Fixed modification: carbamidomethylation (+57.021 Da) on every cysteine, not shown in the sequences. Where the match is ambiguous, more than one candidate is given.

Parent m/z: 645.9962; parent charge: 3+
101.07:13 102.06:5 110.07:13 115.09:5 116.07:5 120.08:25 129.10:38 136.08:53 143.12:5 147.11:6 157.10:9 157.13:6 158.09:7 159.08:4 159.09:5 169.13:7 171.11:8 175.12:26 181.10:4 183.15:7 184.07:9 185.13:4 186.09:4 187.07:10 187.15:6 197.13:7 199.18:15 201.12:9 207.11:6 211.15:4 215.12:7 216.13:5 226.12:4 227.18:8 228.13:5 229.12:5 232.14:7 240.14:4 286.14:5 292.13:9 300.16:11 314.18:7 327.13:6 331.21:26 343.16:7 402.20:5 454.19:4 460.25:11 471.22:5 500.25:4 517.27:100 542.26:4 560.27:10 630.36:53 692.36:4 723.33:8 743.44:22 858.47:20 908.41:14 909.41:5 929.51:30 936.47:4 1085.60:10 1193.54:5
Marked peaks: 101.07: imm. Q, 102.06: imm. E, 129.10: int(GV-CO), 136.08: imm. Y, 143.12: int(VA-CO), 157.10: int(GV), 158.09: y1-NH3, 159.08: int(AS), 171.11: int(VA), 175.12: y1, 186.09: int(QG), 187.07: int(DA), 199.18: int(LL-CO), 201.12: int(DL-CO), 215.12: y2-NH3, 216.13: b2, 227.18: int(LL), 228.13: int(GVA), 229.12: int(DL), 232.14: y2, 286.14: int(VAD), 292.13: int(YQ), 300.16: int(ADL), 314.18: y3-NH3, 331.21: y3, 343.16: int(GVAD), 402.20: b4, 460.25: y4, 471.22: b5-H2O, 500.25: y5-NH3, 517.27: y5, 542.26: b6-H2O, 560.27: b6, 630.36: y6, 723.33: b7, 743.44: y7, 858.47: y8, 908.41: b9, 929.51: y9, 1085.60: y11, 1193.54: b12
Peptide: SKDASAYQGVADLLGEVGR
Probability correct: 0.99
Competing matches: none
PTMs: none
Elemental formula: C82H134N24O30
Theoretical neutral mass: 1934.9698 Da
Intensity explained: 80%
Backbone bonds with an ion: 15 of 18
Precursor neutral mass: 1934.967 Da
Stretches of unproven order: S1-K2, D3-A4, S5-A6

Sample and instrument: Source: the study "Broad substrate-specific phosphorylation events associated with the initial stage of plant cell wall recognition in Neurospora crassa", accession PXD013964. Organism(s): Neurospora crassa. Sample details: strain: FGSC 2489; genotype: wild type; medium: Vogel's salts, pre-grown on 2% sucrose; treatment: cellobiose; dose: 0.5%; time: 2 minute. Proteolysis: trypsin. Instrument | Q Exactive.